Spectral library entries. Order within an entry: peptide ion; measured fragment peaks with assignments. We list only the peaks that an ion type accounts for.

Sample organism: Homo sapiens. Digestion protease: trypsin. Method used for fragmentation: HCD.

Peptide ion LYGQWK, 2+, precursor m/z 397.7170
129.103 9 y1-H2O
130.087 3 y1-NH3
136.077 81 imm. Y
147.114 7 y1
159.093 19 imm. W
186.089 13 internal GQ
221.094 1 internal YG
249.162 60 a2
277.157 5 b2
315.183 4 y2-H2O
316.168 7 b3-H2O
333.195 52 y2
349.153 19 internal YGQ
372.169 6 internal GQW
443.243 5 y3-H2O
444.227 6 b4-H2O
461.254 4 y3
501.250 6 y4-NH3
518.276 100 y4
535.232 5 internal YGQW
664.313 4 y5-NH3
681.340 85 y5
Confidence in the match: 99%

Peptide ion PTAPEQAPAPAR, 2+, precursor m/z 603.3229
141.103 2 internal AP-CO
169.098 2 internal AP
171.114 19 a2
175.120 3 y1
181.098 57 b2-H2O
199.109 23 b2
227.104 11 internal PE
252.136 50 b3-H2O
270.146 19 b3
326.184 7 y3-NH3
343.210 7 y3
355.164 13 internal PEQ
414.247 3 y4
426.200 8 internal APEQ
460.241 4 y9-NH3^2+
468.752 36 y9^2+
504.274 19 y10^2+
511.301 52 y5
582.339 26 y6
624.299 3 b6
695.343 3 b7
710.396 18 y7
839.439 14 y8
936.494 100 y9
1007.536 32 y10
1108.594 13 y11
1109.587 15 y11 13C
Confidence in the match: 99%

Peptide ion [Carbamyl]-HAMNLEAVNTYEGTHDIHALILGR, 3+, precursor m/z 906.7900
110.073 100 imm. H
136.078 54 imm. Y
153.079 14 a1
159.079 14 internal GT
175.121 47 y1
181.075 34 b1
181.111 25 internal HA-CO
209.106 69 internal HA
216.101 12 internal NT
228.137 16 internal NL
232.143 28 y2
249.102 35 b4^2+
252.111 54 b2
300.160 12 internal EAV
345.230 45 y3
458.316 33 y4
480.174 26 b4-NH3
571.405 15 y5
572.843 14 y10^2+
593.261 13 b5-NH3
642.437 53 y6
651.881 15 y12^2+
779.501 66 y7
848.457 12 y15^2+
892.423 11 b8-NH3
892.588 55 y8
990.521 30 y18^2+
1007.627 46 y9
1055.055 27 y19^2+
1144.670 26 y10
1145.681 30 y10 13C
1302.742 35 y12
1431.800 38 y13
Confidence in the match: 99%